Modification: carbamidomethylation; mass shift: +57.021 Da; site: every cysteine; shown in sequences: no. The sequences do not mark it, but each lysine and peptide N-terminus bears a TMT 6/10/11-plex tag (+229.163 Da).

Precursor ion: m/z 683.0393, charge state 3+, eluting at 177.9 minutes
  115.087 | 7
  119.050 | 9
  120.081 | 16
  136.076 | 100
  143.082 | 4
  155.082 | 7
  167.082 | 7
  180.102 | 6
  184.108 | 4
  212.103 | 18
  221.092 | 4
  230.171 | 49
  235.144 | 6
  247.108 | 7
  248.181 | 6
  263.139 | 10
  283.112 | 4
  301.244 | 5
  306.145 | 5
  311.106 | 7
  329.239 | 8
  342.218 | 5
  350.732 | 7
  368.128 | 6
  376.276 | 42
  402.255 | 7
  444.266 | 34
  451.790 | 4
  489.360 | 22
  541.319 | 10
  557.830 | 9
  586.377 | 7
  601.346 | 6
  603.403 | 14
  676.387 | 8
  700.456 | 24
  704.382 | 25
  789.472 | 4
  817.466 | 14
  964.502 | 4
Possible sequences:
1. VDPYIM[+15.9949]YGYPNLK (confidence 99%)
PTMs: oxidation on M6
Elemental formula: C91[13C]8H149N17[15N]2O25S
Precursor error: +2.9 ppm
Intensity explained: 78%
Backbone bonds with an ion: 10 of 12
Protein: 60S ribosomal protein L7 (EMIHUDRAFT_433254, R1BP93)
Residues: 126-138
Marked peaks: 136.076: imm(Y); 184.108: internal-PN-CO; 212.103: internal-PN; 221.092: internal-YG; 230.171: intact tag; 283.112: internal-M[+15.9949]Y-CO; 301.244: a1; 311.106: internal-M[+15.9949]Y; 329.239: b1; 342.218: y4-NH3(2+); 350.732: y4(2+); 368.128: internal-M[+15.9949]YG; 376.276: y1; 444.266: b2; 489.360: y2; 541.319: b3; 586.377: y3-NH3; 603.403: y3; 676.387: a4; 700.456: y4; 704.382: b4; 789.472: a5; 817.466: b5; 964.502: b6

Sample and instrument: Material from Emiliania huxleyi was analysed. The digesting enzyme was trypsin. Measured on Q Exactive HF (HCD).